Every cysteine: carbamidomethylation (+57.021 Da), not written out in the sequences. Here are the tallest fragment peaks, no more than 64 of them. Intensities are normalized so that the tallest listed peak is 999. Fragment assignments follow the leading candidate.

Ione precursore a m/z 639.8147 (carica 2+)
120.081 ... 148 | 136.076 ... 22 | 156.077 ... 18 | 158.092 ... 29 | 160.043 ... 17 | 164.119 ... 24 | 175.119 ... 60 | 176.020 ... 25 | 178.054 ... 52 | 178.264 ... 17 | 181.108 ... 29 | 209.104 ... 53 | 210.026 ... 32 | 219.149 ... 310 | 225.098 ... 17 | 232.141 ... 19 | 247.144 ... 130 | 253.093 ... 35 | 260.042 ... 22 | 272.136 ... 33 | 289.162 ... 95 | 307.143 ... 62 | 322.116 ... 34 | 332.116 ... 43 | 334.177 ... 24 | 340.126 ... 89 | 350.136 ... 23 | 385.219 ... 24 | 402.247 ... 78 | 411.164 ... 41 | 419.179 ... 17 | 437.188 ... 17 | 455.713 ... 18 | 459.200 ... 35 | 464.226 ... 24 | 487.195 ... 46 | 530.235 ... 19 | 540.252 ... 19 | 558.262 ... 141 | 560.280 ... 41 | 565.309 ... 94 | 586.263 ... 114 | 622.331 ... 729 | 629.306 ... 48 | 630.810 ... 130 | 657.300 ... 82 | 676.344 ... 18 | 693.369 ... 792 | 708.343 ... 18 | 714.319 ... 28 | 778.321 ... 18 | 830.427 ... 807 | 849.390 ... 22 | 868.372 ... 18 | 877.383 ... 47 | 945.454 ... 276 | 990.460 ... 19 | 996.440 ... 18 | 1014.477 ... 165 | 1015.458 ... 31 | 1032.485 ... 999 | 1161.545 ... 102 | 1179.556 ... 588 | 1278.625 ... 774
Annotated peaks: 175.119 y1, 232.141 y2, 289.162 y3, 402.247 y4, 565.309 y5, 622.331 y6, 693.369 y7, 830.427 y8, 945.454 y9, 1032.485 y10, 1179.556 y11, 247.144 b2, 334.177 b3, 586.263 b5, 657.300 b6, 714.319 b7, 877.383 b8, 990.460 b9, 158.092 y1-NH3, 272.136 y3-NH3, 385.219 y4-NH3, 676.344 y7-NH3, 464.226 y9-H2O++, 1014.477 y10-H2O, 1015.458 y10-NH3, 1161.545 y11-H2O, 219.149 a2, 629.306 a6, 849.390 a8, 630.810 parent-H2O++, 1278.625 parent, 181.108 internal-HA-CO, 209.104 internal-HA, 225.098 internal-DH-CO, 253.093 internal-DH, 322.116 internal-SDH-H2O, 340.126 internal-SDH, 350.136 internal-FSD, 411.164 internal-SDHA, 487.195 internal-FSDH, 120.081 imm. F, 136.076 imm. Y
Possible peptides:
1. VFSDHAGYLGGR (prob. 0.99)
PTMs: none
Backbone bonds with an ion: 11 of 11
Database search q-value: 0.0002
Neutral mass: 1277.615 Da
Order not shown by the fragments: none

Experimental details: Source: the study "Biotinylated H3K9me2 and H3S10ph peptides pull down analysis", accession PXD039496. The sample material stems from Mus musculus. The sample: strain: EGFP-SSC cell line; material: spermatogonial stem cell lysate; treatment: H3S10ph peptide bait; time: 48 h differentiation co-culture; extract: biotin-streptavidin peptide pull-down, on-bead digest. Protease: trypsin. Recorded on Orbitrap Fusion Lumos. Fragments with a clear isotope pattern were recalculated as singly charged ions.